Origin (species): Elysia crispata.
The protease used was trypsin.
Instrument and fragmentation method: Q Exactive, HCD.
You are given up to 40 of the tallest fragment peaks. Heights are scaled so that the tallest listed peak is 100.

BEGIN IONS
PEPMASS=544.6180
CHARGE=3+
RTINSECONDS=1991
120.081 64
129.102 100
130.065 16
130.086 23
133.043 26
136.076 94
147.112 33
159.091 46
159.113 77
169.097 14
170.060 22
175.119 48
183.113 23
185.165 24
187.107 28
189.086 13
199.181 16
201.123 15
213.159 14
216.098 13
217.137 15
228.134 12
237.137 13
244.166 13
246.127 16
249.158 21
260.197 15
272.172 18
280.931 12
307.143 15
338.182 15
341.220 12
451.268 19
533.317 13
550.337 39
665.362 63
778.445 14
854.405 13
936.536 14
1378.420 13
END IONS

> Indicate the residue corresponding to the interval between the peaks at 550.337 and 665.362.
Measured gap 115.025 versus residue mass 115.027: a match to aspartate (D).

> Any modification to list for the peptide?
Modifications to report: none.

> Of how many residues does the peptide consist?
The peptide is 14 residues long.

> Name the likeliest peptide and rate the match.
SVDKHESALDVLYR
Reliability: very high, 99%

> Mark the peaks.
| m/z | ion |
|---|---|
| 136.08 | imm Y |
| 159.11 | a2 |
| 665.36 | y5 |
| 175.12 | y1 |
| 550.34 | y4 |
| 187.11 | b2 |
| 185.17 | int(VL-CO) |
| 451.27 | y3 |
| 338.18 | y2 |
| 778.45 | y6 |
| 213.16 | int(VL) |
| 169.10 | b2-H2O |
| 533.32 | y4-NH3 |
| 854.41 | b8 |

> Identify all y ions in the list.
y1, y2, y3, y4, y5 and y6.